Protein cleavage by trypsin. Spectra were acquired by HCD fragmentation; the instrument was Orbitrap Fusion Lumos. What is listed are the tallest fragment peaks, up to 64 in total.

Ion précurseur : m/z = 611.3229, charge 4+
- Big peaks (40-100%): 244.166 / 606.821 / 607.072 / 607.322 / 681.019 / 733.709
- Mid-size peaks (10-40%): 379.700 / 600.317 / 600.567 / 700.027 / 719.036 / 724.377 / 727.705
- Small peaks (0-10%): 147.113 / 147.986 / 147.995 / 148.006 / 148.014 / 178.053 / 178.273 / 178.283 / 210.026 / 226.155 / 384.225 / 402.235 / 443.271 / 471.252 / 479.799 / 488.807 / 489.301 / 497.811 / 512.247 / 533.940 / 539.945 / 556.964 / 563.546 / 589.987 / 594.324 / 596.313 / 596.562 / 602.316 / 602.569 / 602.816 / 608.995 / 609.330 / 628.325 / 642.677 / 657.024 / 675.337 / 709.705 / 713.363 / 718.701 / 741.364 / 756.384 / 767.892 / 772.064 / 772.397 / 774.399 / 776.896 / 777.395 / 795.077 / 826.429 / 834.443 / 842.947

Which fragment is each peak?
147.113 y1 | 226.155 y2-H2O | 244.166 y2 | 379.700 b6²⁺ | 384.225 y4-H2O | 402.235 y4 | 471.252 b12³⁺ | 556.964 b15³⁺ | 589.987 b16³⁺ | 594.324 y12²⁺ | 606.821 prec-H2O⁴⁺ | 607.072 prec-NH3⁴⁺ | 607.322 prec-NH3⁴⁺ iso1 | 608.995 b17³⁺ | 609.330 b17³⁺ iso1 | 628.325 b11²⁺ | 642.677 b18³⁺ | 675.337 y7 | 681.019 b19³⁺ | 700.027 b20³⁺ | 733.709 b21³⁺ | 741.364 b6-NH3 | 756.384 y8-H2O | 774.399 y8 | 776.896 b14-NH3²⁺ | 777.395 b14-NH3²⁺ iso1 | 826.429 b15-NH3²⁺ | 842.947 y17²⁺

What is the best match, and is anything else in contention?
RSQTERPLATDRASVVGTDGTPK
ID confidence: confident